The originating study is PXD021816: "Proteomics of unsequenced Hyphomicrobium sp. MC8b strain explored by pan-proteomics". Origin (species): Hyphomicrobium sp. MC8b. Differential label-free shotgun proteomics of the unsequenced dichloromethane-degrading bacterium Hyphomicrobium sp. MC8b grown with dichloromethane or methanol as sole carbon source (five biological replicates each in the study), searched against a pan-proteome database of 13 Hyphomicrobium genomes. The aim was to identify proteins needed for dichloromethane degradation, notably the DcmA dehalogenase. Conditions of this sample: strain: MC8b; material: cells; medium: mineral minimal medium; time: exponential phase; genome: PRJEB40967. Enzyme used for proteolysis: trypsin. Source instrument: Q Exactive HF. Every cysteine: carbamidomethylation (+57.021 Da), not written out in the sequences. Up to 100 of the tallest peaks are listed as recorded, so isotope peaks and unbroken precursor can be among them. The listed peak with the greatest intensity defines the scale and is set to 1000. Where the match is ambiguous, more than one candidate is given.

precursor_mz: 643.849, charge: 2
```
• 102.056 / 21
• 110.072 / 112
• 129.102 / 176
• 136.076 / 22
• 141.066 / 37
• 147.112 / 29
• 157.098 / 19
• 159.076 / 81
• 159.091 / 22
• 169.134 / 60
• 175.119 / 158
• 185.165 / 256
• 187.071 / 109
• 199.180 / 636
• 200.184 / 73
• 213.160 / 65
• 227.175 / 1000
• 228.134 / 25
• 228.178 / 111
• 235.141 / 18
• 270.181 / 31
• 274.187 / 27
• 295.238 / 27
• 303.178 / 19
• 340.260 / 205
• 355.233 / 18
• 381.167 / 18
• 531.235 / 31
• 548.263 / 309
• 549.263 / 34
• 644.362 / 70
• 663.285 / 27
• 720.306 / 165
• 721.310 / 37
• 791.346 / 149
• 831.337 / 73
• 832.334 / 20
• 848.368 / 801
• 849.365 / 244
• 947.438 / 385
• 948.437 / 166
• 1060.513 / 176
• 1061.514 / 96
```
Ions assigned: 175.119 -> y1, 274.187 -> y2, 548.263 -> y4, 663.285 -> y5, 720.306 -> y6, 791.346 -> y7, 848.368 -> y8, 947.438 -> y9, 1060.513 -> y10, 227.175 -> b2, 340.260 -> b3, 531.235 -> y4-NH3, 831.337 -> y8-NH3, 199.180 -> a2, 129.102 -> int VG-CO, 157.098 -> int VG, 185.165 -> int LV-CO, 213.160 -> int LV, 228.134 -> int VGA, 270.181 -> int LVG, 200.184 -> a2 isotope, 228.178 -> b2 isotope, 549.263 -> y4 isotope, 721.310 -> y6 isotope, 832.334 -> y8-NH3 isotope, 849.365 -> y8 isotope, 948.437 -> y9 isotope, 1061.514 -> y10 isotope
Hits:
1) LLLVGAGDNCVR [near certain]
Modifications: only the fixed ones
Chemical formula: C54H95N17O17S
Explained intensity: 89%